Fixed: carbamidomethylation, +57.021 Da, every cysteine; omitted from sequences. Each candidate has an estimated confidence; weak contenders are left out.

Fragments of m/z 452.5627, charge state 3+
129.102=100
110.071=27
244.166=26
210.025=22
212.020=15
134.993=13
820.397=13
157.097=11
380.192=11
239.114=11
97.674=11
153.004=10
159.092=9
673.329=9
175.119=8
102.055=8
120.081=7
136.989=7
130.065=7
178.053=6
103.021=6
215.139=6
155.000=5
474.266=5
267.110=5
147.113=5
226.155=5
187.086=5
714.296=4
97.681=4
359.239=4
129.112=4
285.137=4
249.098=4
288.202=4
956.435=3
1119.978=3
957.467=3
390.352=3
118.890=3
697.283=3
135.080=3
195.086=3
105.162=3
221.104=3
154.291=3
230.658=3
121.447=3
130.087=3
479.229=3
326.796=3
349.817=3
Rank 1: GVLEHFWNEPK, 99%
Modifications: none
Precursor error: -0.5 ppm
Cleavages seen: 6 of 10
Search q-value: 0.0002
Protein match: Uncharacterized protein (LtaPh_3510900, A0A640KU04)
Residues: 227-237
Protein's organism: Leishmania tarentolae
Order not fixed by the main ion series: G1-V2, L3-E4, W7-E9
Marked peaks:
102.06 imm(E)
110.07 imm(H)
120.08 imm(F)
129.10 a2
130.09 y1-NH3
147.11 y1
157.10 b2
159.09 imm(W)
226.16 y2-H2O
239.11 int EH-CO
244.17 y2
249.10 int EH-H2O
267.11 int EH
285.14 int HF
380.19 int LEH
479.23 y7++
673.33 y5
820.40 y6
957.47 y7

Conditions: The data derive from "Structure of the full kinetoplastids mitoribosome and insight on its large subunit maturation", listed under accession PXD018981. Species in the dataset: Leishmania tarentolae and Trypanosoma cruzi cruzi. Peptides were produced with trypsin as the protease. Setup: Q Exactive, HCD.